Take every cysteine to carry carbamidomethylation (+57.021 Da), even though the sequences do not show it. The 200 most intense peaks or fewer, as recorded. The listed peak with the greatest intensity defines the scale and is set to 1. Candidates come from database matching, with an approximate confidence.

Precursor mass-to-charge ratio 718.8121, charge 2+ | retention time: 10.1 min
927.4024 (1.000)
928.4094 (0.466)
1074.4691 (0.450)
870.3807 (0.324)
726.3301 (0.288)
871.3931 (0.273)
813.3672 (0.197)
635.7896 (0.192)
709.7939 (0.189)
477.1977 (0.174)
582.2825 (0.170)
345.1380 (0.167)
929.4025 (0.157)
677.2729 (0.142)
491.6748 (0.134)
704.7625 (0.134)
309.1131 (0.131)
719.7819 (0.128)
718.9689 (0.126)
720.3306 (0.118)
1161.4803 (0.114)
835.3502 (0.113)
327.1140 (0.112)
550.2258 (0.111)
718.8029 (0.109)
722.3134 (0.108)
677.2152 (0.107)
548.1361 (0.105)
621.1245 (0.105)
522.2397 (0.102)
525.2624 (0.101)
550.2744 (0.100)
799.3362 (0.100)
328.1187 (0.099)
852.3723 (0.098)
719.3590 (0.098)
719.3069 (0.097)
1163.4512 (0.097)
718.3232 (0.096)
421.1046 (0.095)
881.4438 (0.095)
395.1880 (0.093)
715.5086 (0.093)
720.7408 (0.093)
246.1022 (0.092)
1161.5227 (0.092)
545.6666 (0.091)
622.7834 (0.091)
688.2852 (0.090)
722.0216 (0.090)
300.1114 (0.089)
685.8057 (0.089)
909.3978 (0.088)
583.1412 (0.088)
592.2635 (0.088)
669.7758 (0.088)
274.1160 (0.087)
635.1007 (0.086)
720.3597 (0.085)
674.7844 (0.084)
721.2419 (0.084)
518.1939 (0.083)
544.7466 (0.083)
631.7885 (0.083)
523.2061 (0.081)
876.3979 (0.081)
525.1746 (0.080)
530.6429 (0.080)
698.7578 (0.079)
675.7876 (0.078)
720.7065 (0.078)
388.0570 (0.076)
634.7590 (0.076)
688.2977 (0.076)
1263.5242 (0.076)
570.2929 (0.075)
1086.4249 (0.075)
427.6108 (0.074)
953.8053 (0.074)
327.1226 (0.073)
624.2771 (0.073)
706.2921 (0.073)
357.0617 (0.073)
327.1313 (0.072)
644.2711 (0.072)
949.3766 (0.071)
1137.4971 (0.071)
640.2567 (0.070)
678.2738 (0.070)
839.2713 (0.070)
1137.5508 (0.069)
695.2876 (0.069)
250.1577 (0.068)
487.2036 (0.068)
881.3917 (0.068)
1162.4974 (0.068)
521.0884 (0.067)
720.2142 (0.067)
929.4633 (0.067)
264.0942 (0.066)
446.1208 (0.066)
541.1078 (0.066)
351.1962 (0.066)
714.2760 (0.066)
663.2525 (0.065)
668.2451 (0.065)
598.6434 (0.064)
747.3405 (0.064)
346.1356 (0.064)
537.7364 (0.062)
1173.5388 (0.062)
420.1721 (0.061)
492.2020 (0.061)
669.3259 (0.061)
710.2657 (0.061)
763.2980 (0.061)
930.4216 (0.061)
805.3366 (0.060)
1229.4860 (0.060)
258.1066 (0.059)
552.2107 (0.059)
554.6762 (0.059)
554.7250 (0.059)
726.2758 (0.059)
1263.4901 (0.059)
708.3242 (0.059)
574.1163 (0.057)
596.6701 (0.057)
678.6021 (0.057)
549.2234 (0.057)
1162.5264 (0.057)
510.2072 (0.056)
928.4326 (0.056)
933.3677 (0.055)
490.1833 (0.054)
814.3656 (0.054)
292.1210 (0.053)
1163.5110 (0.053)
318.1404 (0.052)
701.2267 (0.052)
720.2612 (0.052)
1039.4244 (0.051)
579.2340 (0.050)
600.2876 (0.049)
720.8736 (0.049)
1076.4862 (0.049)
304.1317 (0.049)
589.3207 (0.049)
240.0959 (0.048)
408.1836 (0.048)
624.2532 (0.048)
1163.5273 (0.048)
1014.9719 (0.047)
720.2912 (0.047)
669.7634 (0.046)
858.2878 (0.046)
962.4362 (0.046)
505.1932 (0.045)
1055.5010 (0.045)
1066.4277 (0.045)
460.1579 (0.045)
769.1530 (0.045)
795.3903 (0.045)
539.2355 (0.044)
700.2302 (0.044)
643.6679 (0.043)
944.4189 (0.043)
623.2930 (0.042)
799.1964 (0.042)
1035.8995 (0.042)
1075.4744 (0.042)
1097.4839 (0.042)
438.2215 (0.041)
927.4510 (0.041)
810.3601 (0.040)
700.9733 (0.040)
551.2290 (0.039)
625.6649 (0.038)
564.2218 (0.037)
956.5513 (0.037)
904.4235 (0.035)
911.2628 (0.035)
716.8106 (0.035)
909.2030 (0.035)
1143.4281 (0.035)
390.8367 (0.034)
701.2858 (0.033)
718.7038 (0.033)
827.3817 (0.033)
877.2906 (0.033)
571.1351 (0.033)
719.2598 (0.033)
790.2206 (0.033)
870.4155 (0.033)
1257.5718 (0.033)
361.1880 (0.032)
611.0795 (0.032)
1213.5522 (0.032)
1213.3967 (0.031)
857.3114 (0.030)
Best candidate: SSTSFGGSGSGSSGFK
Match confidence: 0.99
Mods: none
Elemental formula: C59H89N17O25
Mass error: -8.3 ppm
Intensity explained: 28%
Neutral mass: 1435.610 Da
Residues the ladder does not order: F15-K16
Peak identities: 351.1962: y3, 525.2624: y5, 582.2825: y6, 669.3259: y7, 726.3301: y8, 813.3672: y9, 870.3807: y10, 927.4024: y11, 1074.4691: y12, 537.7364: y12++, 1161.5227: y13, 631.7885: y14++, 510.2072: b5, 624.2532: b7, 1086.4249: b13, 1143.4281: b14, 708.3242: y8-H2O, 852.3723: y10-H2O, 909.3978: y11-H2O, 622.7834: y14-H2O++, 258.1066: b3-H2O, 345.1380: b4-H2O, 492.2020: b5-H2O, 549.2234: b6-H2O, 709.7939: parent-H2O++, 814.3656: y9 isotope, 928.4094: y11 isotope, 1075.4744: y12 isotope, 1076.4862: y12 2nd isotope, 1162.5264: y13 isotope, 1163.5273: y13 2nd isotope

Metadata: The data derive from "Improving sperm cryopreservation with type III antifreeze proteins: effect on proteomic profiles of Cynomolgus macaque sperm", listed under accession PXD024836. Sample conditions: organism: Macaca fascicularis; material: sperm. Digestion was done with trypsin. The measurements were made on timsTOF Pro.